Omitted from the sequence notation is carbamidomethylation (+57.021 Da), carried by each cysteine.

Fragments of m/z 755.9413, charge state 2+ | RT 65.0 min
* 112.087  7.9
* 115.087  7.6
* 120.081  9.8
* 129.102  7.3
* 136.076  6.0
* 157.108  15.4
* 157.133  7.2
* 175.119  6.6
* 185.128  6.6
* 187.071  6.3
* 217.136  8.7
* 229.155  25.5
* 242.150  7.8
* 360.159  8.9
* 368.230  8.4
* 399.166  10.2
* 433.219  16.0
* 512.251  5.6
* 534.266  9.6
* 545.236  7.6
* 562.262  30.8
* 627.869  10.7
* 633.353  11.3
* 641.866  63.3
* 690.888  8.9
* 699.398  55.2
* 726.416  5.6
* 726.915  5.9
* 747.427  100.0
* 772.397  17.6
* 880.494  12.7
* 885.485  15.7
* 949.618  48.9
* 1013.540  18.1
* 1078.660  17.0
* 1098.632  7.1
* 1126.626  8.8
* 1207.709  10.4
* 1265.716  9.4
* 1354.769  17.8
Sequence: RFEEPILQIRPL, 99%
Modified residues: none; Molecular formula: C70H115N19O18; Monoisotopic mass: 1509.8667 Da; Precursor mass error: +0.9 ppm; Matched intensity: 69%; Cleavages seen: 9 of 11; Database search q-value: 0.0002; Peptide ends: one end was not made by the enzyme
Labelled peaks:
- y2 +PL, 229.155
- y8, 949.618
- y9 +E, 1078.660
- y10 +E, 1207.709
- y11 +F, 1354.769
- b3 +RFE, 433.219
- b4 +E, 562.262
- b6 +PI, 772.397
- b7 +L, 885.485
- b8 +Q, 1013.540
- b9 +I, 1126.626
- b10^2 +R, 641.866
- y3-NH3, 368.230
- b4-NH3, 545.236
- b10-NH3^2, 633.353
- a4, 534.266
- a9, 1098.632
- p-NH3^2, 747.427
- LQ internal, 242.150
- imm. R-NH3, 112.087
- imm. F, 120.081

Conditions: Proteins were subjected to digestion with trypsin. Acquired on Orbitrap Exploris 480 with HCD.